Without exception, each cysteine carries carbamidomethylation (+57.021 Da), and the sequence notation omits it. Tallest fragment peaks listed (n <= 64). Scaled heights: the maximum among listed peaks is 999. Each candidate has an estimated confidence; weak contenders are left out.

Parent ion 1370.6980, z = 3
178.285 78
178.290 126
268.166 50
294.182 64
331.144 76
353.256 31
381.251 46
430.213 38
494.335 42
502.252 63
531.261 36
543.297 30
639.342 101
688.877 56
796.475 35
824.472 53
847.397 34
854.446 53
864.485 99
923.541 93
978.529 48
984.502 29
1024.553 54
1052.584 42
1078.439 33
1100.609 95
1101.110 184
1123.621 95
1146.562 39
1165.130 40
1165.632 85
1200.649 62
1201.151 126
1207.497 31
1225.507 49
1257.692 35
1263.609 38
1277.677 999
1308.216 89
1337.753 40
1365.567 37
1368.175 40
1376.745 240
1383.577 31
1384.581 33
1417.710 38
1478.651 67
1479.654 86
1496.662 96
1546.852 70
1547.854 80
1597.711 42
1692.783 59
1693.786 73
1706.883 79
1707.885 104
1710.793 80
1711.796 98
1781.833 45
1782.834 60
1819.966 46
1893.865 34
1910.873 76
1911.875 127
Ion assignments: y2 +FK = 294.182, y8 = 864.485, y9 +N = 978.529, y12 +PTT = 1277.677, y12 2+ = 639.342, y13 +V = 1376.745, y13 2+ = 688.877, y15 +GI = 1546.852, y16 +C = 1706.883, y17 +I = 1819.966, y21 2+ = 1100.609, y22 2+ +E = 1165.130, y23 2+ +A = 1200.649, b5 = 531.261, b10 = 1078.439, b11 +F = 1225.507, b13 +GT = 1383.577, b14 +I = 1496.662, b15 +T = 1597.711, b16 +I = 1710.793, b17 +A = 1781.833, b18 +E = 1910.873, b11-H2O = 1207.497, b13-H2O = 1365.567, b14-H2O = 1478.651, b16-H2O = 1692.783, PIG internal = 268.166, ICG internal = 331.144, PIGI internal = 381.251, CGVL internal = 430.213, PIGII internal = 494.335, y21 2+ iso1 = 1101.110, y22 2+ iso1 = 1165.632, y23 2+ iso1 = 1201.151, b13 iso1 = 1384.581, b14-H2O iso1 = 1479.654, y15 iso1 = 1547.854, b16-H2O iso1 = 1693.786, y16 iso1 = 1707.885, b16 iso1 = 1711.796, b17 iso1 = 1782.834, b18 iso1 = 1911.875
Match: TCGVLSEDDTFGTITIAEPIGIICGIVPTTNPTSTAIFK (highly likely)
PTMs: only the fixed ones
Calculated mass: 4109.0589 Da
Mass error: +3.2 ppm
Intensity explained: 77%
Bond coverage: 17 of 38
Protein: Bifunctional aldehyde-alcohol dehydrogenase AdhE (adhE, P0A9Q8)
Residues: 85-123
Neutral mass: 4109.072 Da

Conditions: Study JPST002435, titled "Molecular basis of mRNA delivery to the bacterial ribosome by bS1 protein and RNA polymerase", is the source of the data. The sample analysed here came from Escherichia coli. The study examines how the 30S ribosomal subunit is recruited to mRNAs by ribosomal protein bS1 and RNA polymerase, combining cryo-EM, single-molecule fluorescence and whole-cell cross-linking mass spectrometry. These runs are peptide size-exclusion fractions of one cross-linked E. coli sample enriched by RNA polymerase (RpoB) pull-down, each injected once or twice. Experimental condition: fraction: peptide SEC fraction 5. Proteins were digested with trypsin. Precursors were fragmented using HCD; instrument: Orbitrap Fusion Lumos.